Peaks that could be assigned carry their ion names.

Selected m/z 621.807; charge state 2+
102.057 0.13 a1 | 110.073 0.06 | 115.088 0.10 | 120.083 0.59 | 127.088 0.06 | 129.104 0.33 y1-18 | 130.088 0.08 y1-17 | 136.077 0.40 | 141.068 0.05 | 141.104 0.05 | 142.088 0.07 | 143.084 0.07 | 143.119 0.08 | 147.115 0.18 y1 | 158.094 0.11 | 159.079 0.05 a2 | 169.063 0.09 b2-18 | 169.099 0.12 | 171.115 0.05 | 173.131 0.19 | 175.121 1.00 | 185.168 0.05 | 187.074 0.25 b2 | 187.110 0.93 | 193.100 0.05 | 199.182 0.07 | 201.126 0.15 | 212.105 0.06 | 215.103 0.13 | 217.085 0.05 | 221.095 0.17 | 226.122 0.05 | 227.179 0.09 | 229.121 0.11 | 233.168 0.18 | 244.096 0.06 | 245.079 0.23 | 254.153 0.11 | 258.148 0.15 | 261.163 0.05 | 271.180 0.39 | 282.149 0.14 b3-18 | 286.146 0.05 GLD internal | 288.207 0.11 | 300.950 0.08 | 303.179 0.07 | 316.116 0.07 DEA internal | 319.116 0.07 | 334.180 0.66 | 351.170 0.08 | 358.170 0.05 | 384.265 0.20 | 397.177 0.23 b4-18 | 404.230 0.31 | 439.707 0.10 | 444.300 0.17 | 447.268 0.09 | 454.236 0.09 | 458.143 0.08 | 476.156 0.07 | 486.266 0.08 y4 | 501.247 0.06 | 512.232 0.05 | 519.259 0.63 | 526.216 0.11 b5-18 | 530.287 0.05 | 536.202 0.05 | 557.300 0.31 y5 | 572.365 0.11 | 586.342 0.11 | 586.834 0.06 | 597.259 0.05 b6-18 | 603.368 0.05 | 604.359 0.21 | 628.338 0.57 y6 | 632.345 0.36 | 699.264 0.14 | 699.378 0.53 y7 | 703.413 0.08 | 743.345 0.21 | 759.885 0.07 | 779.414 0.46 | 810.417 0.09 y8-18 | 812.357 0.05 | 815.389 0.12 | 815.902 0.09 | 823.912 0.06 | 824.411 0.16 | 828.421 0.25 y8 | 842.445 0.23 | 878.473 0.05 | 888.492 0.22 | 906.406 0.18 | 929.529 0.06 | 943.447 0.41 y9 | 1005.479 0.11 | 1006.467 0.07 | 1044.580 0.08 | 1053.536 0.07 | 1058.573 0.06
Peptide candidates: {"EGLDEAAAN(-nh3)ELK": "70%"}
Measured neutral mass: 1241.599 Da

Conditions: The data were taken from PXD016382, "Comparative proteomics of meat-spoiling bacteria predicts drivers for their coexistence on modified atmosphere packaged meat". Sample conditions: material: bacterial cells; medium: meat simulation medium; time: exponential growth phase. Protein cleavage by trypsin. Recorded with HCD fragmentation (instrument: Q Exactive HF-X).